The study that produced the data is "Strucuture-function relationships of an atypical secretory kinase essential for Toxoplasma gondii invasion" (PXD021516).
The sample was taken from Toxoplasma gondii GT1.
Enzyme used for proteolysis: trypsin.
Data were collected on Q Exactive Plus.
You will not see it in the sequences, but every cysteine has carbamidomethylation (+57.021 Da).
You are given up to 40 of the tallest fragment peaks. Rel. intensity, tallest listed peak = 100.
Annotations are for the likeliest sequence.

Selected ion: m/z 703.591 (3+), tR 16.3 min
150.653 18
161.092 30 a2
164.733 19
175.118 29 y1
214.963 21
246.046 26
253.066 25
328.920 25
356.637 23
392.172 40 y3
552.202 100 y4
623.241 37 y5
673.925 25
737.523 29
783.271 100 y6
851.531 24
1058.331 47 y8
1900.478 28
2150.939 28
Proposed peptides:
1) TSADKTSACECDCACCGR, probability 90%
Calculated mass: 2107.7486 Da
Share of listed intensity explained: 57%
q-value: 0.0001
Organism: Toxoplasma gondii